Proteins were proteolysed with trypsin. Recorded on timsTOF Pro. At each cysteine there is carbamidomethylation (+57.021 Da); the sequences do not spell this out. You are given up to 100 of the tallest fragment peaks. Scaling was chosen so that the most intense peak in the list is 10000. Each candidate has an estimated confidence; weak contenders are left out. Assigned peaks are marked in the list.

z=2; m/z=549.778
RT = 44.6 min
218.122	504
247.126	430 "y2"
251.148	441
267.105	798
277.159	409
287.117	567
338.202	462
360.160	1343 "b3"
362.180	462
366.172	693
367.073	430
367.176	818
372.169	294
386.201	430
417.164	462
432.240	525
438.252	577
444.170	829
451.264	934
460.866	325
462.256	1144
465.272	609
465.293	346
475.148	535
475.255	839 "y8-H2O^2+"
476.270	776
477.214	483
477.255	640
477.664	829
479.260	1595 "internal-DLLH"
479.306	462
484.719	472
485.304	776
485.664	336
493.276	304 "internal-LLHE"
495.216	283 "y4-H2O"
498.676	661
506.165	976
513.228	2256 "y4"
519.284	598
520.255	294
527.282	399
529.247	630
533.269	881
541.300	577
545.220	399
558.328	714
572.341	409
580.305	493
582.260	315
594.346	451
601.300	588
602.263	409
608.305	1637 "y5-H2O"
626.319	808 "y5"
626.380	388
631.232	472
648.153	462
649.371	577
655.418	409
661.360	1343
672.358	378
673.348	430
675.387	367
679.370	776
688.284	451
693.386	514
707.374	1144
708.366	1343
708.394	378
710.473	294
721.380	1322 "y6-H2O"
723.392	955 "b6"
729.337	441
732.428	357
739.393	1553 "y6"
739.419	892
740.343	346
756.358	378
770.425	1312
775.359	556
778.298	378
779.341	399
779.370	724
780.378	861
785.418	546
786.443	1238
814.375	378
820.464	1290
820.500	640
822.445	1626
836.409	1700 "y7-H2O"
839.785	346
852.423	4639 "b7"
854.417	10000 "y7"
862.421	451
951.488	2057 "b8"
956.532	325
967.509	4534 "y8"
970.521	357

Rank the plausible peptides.
MLDLLHEVE (prob. 0.99)

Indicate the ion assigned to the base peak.
m/z 854.417 corresponds to y7, i.e. the last 7 residues (DLLHEVE), charge 1+.

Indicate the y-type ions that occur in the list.
y2, y4, y5, y6, y7 and y8.

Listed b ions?
b3, b6, b7 and b8.